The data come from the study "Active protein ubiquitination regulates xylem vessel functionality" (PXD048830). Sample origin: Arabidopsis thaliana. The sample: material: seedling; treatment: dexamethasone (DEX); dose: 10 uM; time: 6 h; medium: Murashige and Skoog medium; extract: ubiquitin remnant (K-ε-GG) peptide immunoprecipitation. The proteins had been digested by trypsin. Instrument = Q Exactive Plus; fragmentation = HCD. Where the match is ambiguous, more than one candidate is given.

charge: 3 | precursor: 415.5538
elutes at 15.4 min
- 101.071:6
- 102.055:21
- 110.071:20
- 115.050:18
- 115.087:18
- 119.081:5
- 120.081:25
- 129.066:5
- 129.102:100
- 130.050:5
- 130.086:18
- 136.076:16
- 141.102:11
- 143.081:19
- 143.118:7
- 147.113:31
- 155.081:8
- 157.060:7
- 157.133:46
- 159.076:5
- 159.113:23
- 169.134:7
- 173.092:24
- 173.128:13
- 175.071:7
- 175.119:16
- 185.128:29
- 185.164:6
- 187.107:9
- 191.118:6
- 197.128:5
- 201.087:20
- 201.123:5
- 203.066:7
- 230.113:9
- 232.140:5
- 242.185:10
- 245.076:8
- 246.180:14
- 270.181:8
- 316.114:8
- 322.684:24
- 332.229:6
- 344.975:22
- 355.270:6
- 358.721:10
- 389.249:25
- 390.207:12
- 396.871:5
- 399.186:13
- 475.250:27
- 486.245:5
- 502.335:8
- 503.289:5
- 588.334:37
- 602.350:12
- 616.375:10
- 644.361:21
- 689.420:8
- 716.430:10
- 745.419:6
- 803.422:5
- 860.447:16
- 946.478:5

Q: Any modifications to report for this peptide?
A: Yes; a diglycine remnant of ubiquitin on K9.

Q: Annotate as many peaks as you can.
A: 147.113 -> y1+ +K; 389.249 -> y2+ +K[GG]; 502.335 -> y3+ +I; 616.375 -> y4+ +N; 745.419 -> y5+ +E; 860.447 -> y6+ +D; 185.128 -> b2+ +LA; 129.102 -> y1-H2O+; 130.086 -> y1-NH3+; 486.245 -> y7-H2O++; 157.133 -> a2+; 316.114 -> AED internal; 102.055 -> imm(E)

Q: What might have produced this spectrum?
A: LAAEDENIK[GG]K - 0.99

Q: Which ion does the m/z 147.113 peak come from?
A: m/z 147.113 = y1+; the last residue (K), charge 1+.

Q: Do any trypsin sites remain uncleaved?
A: None present.